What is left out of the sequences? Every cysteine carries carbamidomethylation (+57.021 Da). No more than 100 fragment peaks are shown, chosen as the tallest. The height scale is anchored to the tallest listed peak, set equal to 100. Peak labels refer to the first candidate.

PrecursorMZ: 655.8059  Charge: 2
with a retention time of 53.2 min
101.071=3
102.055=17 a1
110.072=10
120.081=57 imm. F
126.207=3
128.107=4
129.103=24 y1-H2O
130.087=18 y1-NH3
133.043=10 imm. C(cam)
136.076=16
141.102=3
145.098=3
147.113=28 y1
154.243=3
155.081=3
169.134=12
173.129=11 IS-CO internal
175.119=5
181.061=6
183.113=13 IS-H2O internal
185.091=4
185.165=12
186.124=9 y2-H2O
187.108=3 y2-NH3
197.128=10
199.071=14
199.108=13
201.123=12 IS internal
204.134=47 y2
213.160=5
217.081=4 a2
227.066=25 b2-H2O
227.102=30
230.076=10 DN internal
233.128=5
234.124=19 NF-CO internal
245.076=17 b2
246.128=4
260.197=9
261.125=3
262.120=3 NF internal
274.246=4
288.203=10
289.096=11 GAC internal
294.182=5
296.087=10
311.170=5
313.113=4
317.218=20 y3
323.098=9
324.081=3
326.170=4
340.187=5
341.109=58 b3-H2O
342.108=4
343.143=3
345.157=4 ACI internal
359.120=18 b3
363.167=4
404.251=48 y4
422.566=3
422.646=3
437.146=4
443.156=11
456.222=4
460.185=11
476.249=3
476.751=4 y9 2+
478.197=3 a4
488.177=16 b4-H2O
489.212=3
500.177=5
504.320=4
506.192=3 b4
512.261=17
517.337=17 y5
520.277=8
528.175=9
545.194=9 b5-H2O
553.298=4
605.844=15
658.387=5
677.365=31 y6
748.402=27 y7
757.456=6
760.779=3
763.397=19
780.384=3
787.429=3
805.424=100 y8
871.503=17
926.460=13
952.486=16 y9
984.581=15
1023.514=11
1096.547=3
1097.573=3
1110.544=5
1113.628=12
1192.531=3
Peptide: EDNFGACISLGK, 99%
Modified residues: only the fixed ones
Molecular formula: C55H87N15O20S
Mass error: -0.0 ppm
Matched intensity: 60%
Cleavages seen: 10 of 11
Neutral mass: 1309.597 Da

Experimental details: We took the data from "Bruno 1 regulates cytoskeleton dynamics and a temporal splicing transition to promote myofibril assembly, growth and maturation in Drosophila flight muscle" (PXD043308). The sample analysed here came from Drosophila melanogaster. Sample conditions: material: flight muscle. Enzyme: trypsin. Fragmentation was carried out by HCD, with Q Exactive HF as the instrument.